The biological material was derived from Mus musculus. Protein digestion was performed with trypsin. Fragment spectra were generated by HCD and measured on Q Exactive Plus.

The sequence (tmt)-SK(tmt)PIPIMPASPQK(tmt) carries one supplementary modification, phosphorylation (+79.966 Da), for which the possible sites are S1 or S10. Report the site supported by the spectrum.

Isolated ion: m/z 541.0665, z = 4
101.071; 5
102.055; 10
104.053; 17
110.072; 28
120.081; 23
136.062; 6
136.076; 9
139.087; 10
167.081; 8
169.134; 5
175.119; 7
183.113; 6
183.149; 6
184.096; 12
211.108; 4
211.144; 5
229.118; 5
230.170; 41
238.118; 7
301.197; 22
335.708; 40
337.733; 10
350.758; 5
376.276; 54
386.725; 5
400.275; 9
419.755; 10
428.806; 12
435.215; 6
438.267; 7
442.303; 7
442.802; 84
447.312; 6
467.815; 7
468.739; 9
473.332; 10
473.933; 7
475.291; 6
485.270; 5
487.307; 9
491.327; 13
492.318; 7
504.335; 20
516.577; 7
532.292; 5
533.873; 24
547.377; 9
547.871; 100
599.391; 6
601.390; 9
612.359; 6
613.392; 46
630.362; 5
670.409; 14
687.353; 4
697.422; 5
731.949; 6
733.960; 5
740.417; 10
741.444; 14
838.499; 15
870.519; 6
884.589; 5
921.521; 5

S10 bears the modification, and the peptide is (tmt)-SK(tmt)PIPIMPAS(ph)PQK(tmt). The fragment evidence, b4++ at 442.802, b6++ at 547.871 and b7++ at 613.392, agrees with S10 but not with S1.

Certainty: 99%
Peak labels: 101.071 is Imm-Q; 104.053 is Imm-M; 183.149 is int(PI-CO); 211.144 is int(PI); 230.170 is tag ion; 301.197 is y3++; 335.708 is y4-H3PO4++; 337.733 is b2++; 376.276 is y1; 419.755 is y6-H3PO4++; 442.802 is b4++; 468.739 is y6++; 485.270 is y7-H3PO4++; 487.307 is y2-NH3; 491.327 is b5++; 504.335 is y2; 516.577 is precursor-H3PO4++++; 547.871 is b6++; 601.390 is y3; 613.392 is b7++; 670.409 is y4-H3PO4; 687.353 is y10-NH3++; 731.949 is b10-H3PO4++; 741.444 is y5-H3PO4; 838.499 is y6-H3PO4; 884.589 is b4